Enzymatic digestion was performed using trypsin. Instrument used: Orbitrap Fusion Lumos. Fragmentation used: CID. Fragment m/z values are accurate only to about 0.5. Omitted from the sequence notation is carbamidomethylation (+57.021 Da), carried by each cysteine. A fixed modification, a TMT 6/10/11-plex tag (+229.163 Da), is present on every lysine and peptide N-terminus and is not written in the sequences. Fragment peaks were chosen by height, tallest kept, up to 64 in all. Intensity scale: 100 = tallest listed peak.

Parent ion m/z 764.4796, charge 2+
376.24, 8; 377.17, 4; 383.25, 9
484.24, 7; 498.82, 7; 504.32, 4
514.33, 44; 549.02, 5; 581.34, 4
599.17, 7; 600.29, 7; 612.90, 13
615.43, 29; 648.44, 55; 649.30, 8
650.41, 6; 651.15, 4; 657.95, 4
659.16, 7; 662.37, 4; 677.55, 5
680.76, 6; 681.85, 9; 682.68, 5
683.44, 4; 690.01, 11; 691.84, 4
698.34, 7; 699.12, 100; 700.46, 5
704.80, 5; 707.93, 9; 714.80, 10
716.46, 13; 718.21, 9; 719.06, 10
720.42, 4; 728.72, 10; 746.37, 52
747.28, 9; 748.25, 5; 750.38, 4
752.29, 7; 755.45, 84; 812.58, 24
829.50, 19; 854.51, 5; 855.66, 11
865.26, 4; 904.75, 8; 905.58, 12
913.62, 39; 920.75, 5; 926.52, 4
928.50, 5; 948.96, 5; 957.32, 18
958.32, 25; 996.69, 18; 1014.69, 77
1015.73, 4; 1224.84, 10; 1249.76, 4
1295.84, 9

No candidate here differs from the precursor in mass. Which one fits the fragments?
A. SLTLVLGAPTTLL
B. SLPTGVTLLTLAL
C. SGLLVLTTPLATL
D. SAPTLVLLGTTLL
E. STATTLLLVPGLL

(C)

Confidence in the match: 99%
Fragment matches: 514.33 (y5), 600.29 (b4), 615.43 (y6), 716.46 (y7), 755.45 (parent-H2O++), 812.58 (b6), 829.50 (y8), 913.62 (b7), 996.69 (b8-H2O), 1014.69 (b8), 1015.73 (b8 isotope), 1224.84 (b10), 1295.84 (b11)